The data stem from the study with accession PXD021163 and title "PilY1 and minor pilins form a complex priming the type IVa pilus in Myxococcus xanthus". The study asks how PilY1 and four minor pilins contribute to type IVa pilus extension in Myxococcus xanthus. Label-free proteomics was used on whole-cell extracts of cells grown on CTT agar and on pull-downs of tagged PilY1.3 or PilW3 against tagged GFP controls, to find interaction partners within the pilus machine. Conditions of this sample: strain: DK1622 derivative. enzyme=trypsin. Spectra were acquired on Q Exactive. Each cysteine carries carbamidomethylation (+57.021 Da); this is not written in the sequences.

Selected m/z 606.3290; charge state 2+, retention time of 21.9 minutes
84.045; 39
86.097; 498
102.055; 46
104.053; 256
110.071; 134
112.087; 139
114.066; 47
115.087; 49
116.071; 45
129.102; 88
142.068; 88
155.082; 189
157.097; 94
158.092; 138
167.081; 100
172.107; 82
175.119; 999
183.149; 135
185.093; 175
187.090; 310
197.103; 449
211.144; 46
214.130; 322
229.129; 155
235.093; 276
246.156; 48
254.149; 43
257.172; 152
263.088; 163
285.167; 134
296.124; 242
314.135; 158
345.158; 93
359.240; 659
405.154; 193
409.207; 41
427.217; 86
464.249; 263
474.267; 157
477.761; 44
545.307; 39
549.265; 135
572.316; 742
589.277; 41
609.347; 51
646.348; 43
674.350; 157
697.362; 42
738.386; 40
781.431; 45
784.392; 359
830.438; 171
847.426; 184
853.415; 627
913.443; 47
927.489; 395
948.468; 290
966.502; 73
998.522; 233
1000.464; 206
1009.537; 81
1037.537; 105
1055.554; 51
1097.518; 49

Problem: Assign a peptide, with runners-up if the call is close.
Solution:
1. GRAPGVAEDIAR - 99%

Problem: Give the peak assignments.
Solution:
y1 175.119
y2 246.156
y3 359.240
y4 474.267
y6 674.350
y8 830.438
y9 927.489
y9 2+ 464.249
y10 998.522
b2 214.130
b3 285.167
b7 609.347
b8 738.386
b9 853.415
b10 966.502
b11 1037.537
y1-NH3 158.092
y2-NH3 229.129
b2-NH3 197.103
a3 257.172
a11 1009.537
internal-GV-CO 129.102
internal-PG 155.082
internal-GV 157.097
internal-PGV 254.149
E-H2O immonium 84.045
L/I immonium 86.097
E immonium 102.055
R-NH3 immonium 112.087
Probably mixed in: IPSEPDPATQR/2 at m/z 605.81, with b2 211.144, b4 427.217, y5 572.316, y7 784.392, y8 913.443, y9 1000.464, y10 1097.518